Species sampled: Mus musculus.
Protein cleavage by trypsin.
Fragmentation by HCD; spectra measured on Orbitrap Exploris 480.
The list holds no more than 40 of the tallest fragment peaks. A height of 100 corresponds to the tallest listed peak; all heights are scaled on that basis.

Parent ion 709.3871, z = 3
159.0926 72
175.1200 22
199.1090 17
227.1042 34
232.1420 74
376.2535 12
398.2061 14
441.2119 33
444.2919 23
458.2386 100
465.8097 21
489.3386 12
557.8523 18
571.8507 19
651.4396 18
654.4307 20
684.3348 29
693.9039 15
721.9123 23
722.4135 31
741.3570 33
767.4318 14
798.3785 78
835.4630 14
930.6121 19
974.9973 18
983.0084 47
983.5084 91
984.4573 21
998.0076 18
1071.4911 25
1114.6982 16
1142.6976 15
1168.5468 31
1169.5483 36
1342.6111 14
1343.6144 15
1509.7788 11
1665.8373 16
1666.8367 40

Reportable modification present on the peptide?
Yes; a TMTpro tag on the N-terminus.

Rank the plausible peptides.
(tmtpro)-RPLLSSPSWGGPEPEGR [99%]

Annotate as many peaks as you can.
Imm-W	159.0926
y1	175.1200
int(PE-CO)	199.1090
int(PE)	227.1042
y2	232.1420
y4-NH3	441.2119
y4	458.2386
b8^2	571.8507
b3-NH3	654.4307
y6	684.3348
b11^2	721.9123
b11^2+i	722.4135
y7	741.3570
y8	798.3785
y9	984.4573
y10	1071.4911
a8	1114.6982
b8	1142.6976
y11	1168.5468
y11+i	1169.5483
y13	1342.6111
y13+i	1343.6144
y16	1665.8373

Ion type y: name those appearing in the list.
y1, y2, y4, y6, y7, y8, y9, y10, y11, y13 and y16.